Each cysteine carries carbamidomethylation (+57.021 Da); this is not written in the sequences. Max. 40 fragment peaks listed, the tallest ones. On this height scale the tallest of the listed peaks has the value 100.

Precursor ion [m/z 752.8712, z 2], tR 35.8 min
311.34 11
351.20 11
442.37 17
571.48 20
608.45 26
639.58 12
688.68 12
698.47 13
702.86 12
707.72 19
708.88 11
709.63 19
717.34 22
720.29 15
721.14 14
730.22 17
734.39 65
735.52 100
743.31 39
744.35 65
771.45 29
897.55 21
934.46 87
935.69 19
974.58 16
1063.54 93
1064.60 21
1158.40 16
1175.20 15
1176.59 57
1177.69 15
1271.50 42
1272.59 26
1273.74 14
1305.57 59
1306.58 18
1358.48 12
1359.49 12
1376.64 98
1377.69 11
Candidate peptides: {"KAEIEYYCTLSK": "secure, 99%"}
Mods: only the fixed ones
Chemical formula: C67H105N15O22S
Monoisotopic mass: 1503.7279 Da
Intensity explained: 70%
Cleavages seen: 10 of 11
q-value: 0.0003
Species: Trypanosoma brucei
Observed mass: 1503.728 Da
Fragment assignments:
311.34 11 b3-H2O
351.20 11 unassigned
442.37 17 b4
571.48 20 b5
608.45 26 y5
639.58 12 unassigned
688.68 12 unassigned
698.47 13 unassigned
702.86 12 unassigned
707.72 19 unassigned
708.88 11 unassigned
709.63 19 unassigned
717.34 22 b6-NH3
720.29 15 unassigned
721.14 14 unassigned
730.22 17 unassigned
734.39 65 b6
735.52 100 unassigned
743.31 39 unassigned
744.35 65 precursor-H2O++
771.45 29 y6
897.55 21 b7
934.46 87 y7
935.69 19 unassigned
974.58 16 unassigned
1063.54 93 y8
1064.60 21 y8 M+1
1158.40 16 b9
1175.20 15 unassigned
1176.59 57 y9
1177.69 15 y9 M+1
1271.50 42 b10
1272.59 26 b10 M+1
1273.74 14 unassigned
1305.57 59 y10
1306.58 18 y10 M+1
1358.48 12 b11
1359.49 12 b11 M+1
1376.64 98 y11
1377.69 11 y11 M+1

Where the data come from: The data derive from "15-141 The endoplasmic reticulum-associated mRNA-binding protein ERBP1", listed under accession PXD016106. The sample material stems from Trypanosoma brucei. Recorded for this sample: material: bloodstream-form cells, affinity-purified protein complexes; extract: tandem affinity purification eluate. The peptides come from proteins digested with trypsin. Acquisition details: instrument LTQ Orbitrap, fragmentation CID. Fragment tolerance: 0.5 m/z.